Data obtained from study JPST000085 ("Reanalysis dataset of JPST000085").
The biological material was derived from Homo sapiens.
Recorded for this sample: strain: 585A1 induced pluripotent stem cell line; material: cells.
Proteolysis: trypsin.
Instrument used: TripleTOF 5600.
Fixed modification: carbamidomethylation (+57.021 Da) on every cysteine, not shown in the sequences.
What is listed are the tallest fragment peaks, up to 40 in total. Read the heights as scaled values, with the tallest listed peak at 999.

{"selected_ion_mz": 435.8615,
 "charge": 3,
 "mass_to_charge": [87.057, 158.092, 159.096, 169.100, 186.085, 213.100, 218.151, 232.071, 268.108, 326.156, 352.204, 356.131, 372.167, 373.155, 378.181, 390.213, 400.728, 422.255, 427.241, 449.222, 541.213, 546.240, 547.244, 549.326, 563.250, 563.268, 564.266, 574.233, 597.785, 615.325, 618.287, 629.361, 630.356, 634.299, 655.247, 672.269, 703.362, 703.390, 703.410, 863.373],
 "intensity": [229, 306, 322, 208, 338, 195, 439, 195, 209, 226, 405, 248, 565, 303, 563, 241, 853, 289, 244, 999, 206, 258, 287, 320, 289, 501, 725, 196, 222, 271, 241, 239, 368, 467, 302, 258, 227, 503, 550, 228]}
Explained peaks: 87.057 -> a1, 158.092 -> a2, 186.085 -> b2, 218.151 -> y2, 372.167 -> b3, 378.181 -> y3, 449.222 -> y4, 541.213 -> b5-NH3, 546.240 -> y5-NH3, 563.268 -> y5, 634.299 -> y6, 655.247 -> b6-NH3, 672.269 -> b6, 863.373 -> y8
Best match: NAWADNANACAK (firm, 99%)
Modified residues: only the fixed ones; Formula: C53H80N18O19S; Theoretical neutral mass: 1304.5568 Da; Intensity explained: 40%; Backbone bonds with an ion: 8 of 11; Source protein: Phosphatidylinositol-3-phosphatase SAC1 (SACM1L, Q9NTJ5); Residues: 436-447; Taxon: Homo sapiens; Observed mass: 1304.563 Da; Residues the ladder does not order: N1-A2, D5-N6, A11-K12